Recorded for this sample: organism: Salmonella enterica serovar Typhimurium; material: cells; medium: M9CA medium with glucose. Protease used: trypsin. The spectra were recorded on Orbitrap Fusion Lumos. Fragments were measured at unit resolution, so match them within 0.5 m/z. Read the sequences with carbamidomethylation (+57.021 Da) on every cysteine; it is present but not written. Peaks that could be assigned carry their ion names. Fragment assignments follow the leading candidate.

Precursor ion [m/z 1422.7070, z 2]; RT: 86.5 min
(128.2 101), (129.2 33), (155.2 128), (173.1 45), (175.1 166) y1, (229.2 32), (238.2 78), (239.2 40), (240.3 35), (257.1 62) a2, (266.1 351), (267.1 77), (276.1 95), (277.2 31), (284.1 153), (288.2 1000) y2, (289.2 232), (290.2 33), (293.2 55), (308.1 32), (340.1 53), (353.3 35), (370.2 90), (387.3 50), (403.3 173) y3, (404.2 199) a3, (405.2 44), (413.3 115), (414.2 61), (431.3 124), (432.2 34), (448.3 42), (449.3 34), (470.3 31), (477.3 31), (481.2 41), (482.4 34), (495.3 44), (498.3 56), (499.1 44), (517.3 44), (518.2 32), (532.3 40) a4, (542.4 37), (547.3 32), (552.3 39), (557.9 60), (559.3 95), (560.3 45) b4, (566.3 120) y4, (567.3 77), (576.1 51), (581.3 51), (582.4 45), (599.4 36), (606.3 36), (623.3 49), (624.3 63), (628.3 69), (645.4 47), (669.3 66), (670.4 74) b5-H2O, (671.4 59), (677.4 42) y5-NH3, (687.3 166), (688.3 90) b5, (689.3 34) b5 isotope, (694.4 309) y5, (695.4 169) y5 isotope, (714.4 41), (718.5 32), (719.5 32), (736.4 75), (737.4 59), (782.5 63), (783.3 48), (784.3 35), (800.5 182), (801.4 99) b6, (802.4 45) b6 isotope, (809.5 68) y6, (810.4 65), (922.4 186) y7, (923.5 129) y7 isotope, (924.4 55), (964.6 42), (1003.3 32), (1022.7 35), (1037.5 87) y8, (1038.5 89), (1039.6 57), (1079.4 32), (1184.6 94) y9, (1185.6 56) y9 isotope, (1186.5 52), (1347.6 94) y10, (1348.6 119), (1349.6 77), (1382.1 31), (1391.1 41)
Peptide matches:
- [Carbamyl]-LQM[Oxidation]QQLQQNNIVYFDLDKYDIR (confidence 80%)
- anything else (confidence 20%)
Observed mass: 2843.399 Da